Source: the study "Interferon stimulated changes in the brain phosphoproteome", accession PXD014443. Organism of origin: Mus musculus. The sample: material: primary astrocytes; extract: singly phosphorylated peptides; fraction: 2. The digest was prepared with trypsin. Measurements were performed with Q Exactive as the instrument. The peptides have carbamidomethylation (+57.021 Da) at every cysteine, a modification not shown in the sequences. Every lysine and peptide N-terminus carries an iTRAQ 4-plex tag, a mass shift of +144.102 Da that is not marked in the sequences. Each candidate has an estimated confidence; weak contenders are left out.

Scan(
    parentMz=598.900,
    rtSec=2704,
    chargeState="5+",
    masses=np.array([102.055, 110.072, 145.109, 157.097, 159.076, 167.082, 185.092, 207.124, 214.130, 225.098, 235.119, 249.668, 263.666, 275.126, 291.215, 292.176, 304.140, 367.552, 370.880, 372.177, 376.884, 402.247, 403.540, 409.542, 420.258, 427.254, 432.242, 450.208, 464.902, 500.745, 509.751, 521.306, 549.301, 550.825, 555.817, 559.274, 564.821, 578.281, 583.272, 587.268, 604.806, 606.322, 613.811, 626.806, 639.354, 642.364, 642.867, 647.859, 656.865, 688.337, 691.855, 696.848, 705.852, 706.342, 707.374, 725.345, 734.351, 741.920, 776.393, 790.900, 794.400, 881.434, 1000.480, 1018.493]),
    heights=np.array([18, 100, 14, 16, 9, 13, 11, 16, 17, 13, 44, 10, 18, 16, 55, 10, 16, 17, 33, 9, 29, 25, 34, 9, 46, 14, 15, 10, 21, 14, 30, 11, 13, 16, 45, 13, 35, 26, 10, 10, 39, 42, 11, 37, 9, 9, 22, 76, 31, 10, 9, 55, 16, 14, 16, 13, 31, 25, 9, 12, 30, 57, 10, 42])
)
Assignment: RGS[+79.9663]VGEKGSPSLGASPHHSSTGEEK (secure)
Mods: phosphorylation on S3 | Chemical formula: C113[13C]9H201N37[15N]3O45P | Calculated mass: 2989.4620 Da | Explained intensity: 73% | Bond coverage: 14 of 24 | Protein: Rab11 family-interacting protein 5 (Rab11fip5, Q8R361) | Position in protein: 472-496 | Organism: Mus musculus | Observed mass: 2989.464 Da
Peak labels:
ion	m/z
Imm-H	110.072
y7	881.434
y1	291.215
b11-18(2+)	696.848
y2	420.258
internal PH	235.119
y8	1018.493
y4	606.322
b9-18(2+)	604.806
y10(2+)	626.806
b9-98(2+)	564.821
y13(2+)	734.351
b11-98(2+)	656.865
y8(2+)	509.751
y6	794.400
y9(2+)	578.281
b13-98(2+)	741.920
y2-18	402.247
b4-98(2+)	263.666
Imm-E	102.055
b3-98(2+)	214.130
internal PH-28	207.124
internal HH	275.126
y5	707.374
b4-17(2+)	304.140
internal VG	157.097
b11(2+)	705.852
intact tag	145.109
b3-98	427.254
y8-18(2+)	500.745
internal HS	225.098
y13-18(2+)	725.345
internal SP-18	167.082
y3	549.301
b13(2+)	790.900
internal SP	185.092
b8-98(2+)	521.306
b9(2+)	613.811
y8-18	1000.480
b5-98(2+)	292.176
internal PHH	372.177
b9(3+)	409.542
y6-18	776.393
internal AS	159.076